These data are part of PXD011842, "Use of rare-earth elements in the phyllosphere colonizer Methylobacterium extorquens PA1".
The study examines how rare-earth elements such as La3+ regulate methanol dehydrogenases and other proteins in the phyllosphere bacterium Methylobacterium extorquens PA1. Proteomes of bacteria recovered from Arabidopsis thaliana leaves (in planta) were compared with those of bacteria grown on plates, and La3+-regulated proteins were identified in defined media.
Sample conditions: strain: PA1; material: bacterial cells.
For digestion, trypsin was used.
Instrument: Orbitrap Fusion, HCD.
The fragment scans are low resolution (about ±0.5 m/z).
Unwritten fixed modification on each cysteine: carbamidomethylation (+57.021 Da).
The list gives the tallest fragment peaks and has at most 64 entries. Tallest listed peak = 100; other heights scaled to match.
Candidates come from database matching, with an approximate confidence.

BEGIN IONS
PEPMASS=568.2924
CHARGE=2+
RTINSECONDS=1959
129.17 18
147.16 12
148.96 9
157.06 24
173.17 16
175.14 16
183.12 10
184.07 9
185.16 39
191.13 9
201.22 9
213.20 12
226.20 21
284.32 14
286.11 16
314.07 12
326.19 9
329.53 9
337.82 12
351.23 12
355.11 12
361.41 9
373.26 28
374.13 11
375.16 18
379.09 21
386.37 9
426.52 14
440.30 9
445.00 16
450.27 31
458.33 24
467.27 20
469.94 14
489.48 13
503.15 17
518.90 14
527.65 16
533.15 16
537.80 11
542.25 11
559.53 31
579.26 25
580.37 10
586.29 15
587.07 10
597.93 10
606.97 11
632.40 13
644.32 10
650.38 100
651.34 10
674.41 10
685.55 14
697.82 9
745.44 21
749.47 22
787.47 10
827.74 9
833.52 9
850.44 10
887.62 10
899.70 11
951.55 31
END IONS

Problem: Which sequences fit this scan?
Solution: IATTVAEAM[Oxidation]GR
Certainty: firm, 99%
Close rivals: none

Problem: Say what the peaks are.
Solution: y1 (175.14) | y3 (379.09) | y4 (450.27) | y5 (579.26) | y6 (650.38) | y7 (749.47) | y8 (850.44) | y9 (951.55) | b2 (185.16) | b3 (286.11) | a2 or y1-H2O (157.06) | prec-H2O²⁺ (559.53) | y5 iso1 (580.37) | y6 iso1 (651.34)

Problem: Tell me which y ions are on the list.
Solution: y1, y3, y4, y5, y6, y7, y8 and y9.

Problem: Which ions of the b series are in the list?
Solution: b2 and b3.

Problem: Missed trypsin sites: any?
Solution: None were missed.